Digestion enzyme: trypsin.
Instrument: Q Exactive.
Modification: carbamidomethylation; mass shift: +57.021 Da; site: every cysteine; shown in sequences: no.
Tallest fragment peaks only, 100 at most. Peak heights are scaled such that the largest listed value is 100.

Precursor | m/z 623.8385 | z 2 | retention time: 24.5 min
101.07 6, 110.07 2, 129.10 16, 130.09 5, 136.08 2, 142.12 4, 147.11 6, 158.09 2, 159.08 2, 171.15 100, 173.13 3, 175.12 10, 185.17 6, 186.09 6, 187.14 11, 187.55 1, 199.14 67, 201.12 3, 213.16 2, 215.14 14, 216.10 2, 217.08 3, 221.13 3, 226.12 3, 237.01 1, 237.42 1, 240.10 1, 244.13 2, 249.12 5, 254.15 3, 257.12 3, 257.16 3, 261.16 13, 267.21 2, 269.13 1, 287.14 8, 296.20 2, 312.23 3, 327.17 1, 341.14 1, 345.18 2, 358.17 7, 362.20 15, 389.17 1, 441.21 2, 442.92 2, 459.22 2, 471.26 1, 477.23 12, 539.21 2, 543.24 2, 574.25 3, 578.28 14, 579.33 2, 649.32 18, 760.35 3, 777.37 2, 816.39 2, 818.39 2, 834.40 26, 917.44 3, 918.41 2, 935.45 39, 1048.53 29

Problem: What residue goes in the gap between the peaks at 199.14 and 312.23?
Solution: Taking the difference yields 113.09, in agreement with leucine or isoleucine (L/I), residue mass 113.08.

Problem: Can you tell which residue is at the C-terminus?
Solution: The residue is lysine (K).

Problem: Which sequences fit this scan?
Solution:
  VVITGQATDTNK | secure

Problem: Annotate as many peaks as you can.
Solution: 171.15 is a2 | 199.14 is b2 | 935.45 is y9 | 1048.53 is y10 | 834.40 is y8 | 649.32 is y6 | 129.10 is y1-H2O | 362.20 is y3 | 215.14 is int(IT) | 578.28 is y5 | 261.16 is y2 | 477.23 is y4 | 187.14 is int(IT-CO) | 287.14 is int(TGQ) | 358.17 is int(TGQA) | 186.09 is int(GQ) | 147.11 is y1 | 101.07 is Imm-Q | 185.17 is int(VI-CO) | 130.09 is y1-NH3 | 217.08 is int(TD) | 917.44 is y9-H2O | 760.35 is y7-NH3 | 312.23 is b3 | 257.12 is int(GQA) | 777.37 is y7 | 459.22 is y4-H2O | 159.08 is int(TG) | 244.13 is y2-NH3 | 213.16 is int(VI) | 918.41 is y9-NH3 | 816.39 is y8-H2O | 345.18 is y3-NH3 | 216.10 is int(TN) | 158.09 is int(GQ-CO) | 269.13 is int(TGQ-H2O) | 389.17 is int(ATDT)

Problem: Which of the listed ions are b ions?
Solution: b2 and b3.

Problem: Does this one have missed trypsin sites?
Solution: The peptide contains none.

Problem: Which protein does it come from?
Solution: Ig-like domain-containing protein (FUT82_04270, A0AAE6IS66, Treponema phagedenis), residues 1520 to 1531; it is shared, with other genes numbering 1.